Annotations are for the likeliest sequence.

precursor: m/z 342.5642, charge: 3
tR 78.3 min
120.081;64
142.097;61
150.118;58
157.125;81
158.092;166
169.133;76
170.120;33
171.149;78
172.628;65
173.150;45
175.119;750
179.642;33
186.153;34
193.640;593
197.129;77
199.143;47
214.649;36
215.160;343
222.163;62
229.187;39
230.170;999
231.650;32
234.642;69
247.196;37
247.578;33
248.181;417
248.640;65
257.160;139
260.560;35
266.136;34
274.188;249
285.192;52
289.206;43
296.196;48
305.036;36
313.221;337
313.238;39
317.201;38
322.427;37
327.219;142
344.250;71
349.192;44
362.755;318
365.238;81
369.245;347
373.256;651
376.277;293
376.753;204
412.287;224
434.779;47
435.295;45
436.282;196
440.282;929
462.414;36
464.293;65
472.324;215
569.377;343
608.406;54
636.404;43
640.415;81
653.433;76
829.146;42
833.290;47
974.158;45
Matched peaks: 158.092 (y1-NH3), 169.133 (internal-PV-CO), 171.149 (internal-VV-CO), 175.119 (y1), 193.640 (b1 2+), 197.129 (internal-PV), 199.143 (internal-VV), 230.170 (tag ion), 257.160 (y2-NH3), 274.188 (y2), 285.192 (y5 2+), 296.196 (internal-PVV), 327.219 (b4 2+), 373.256 (y3), 376.753 (b5 2+), 440.282 (b2-NH3), 472.324 (y4), 569.377 (y5), 636.404 (b4-NH3), 640.415 (y6), 653.433 (b4)
Interpretation: (tmt)-RAPVVVR
Match confidence: 99%
Chemical formula: C43[13C]4H85N14[15N]O10 | Theoretical neutral mass: 1024.6708 Da | Intensity explained: 59% | Backbone bonds with an ion: 6 of 6 | Protein: Winged helix repair factor 1 (WHR1, P49842)

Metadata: The sample analysed here came from Homo sapiens. Enzyme: trypsin. These are HCD spectra acquired on Q Exactive.